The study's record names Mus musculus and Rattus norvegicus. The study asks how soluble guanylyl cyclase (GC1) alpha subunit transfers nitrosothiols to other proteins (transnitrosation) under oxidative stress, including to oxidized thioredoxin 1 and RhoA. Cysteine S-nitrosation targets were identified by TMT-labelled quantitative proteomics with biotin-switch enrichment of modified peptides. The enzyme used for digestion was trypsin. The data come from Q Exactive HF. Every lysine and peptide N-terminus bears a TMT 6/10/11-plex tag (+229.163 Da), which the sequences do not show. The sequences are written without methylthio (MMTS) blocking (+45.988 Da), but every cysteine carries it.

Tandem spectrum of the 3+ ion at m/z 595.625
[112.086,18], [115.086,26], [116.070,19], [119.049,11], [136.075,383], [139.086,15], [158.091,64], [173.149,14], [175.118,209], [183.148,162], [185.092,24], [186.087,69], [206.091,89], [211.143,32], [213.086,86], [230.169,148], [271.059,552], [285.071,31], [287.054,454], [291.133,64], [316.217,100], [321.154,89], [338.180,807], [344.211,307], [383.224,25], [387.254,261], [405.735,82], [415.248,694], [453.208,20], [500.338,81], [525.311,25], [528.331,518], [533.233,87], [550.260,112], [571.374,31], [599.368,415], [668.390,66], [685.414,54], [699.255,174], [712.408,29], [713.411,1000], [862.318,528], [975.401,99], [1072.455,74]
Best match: NALANPLYCPDYR
Match confidence: high
Mods: only the fixed ones; Calculated monoisotopic mass: 1783.8589 Da; Cleavages seen: 12 of 12; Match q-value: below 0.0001; Residues whose order the peaks leave open: none
Ion assignments: 112.086 -> imm(R-NH3) | 136.075 -> imm(Y) | 158.091 -> y1-NH3 | 175.118 -> y1 | 183.148 -> int. PL-CO | 185.092 -> int. PD-CO | 186.087 -> int. AN | 211.143 -> int. PL | 213.086 -> int. PD | 230.169 -> cleaved tag | 316.217 -> a1 | 321.154 -> y2-NH3 | 338.180 -> y2 | 344.211 -> b1 | 387.254 -> a2 | 415.248 -> b2 | 453.208 -> y3 | 500.338 -> a3 | 528.331 -> b3 | 533.233 -> y4-NH3 | 550.260 -> y4 | 571.374 -> a4 | 599.368 -> b4 | 685.414 -> a5 | 699.255 -> y5 | 713.411 -> b5 | 862.318 -> y6 | 975.401 -> y7 | 1072.455 -> y8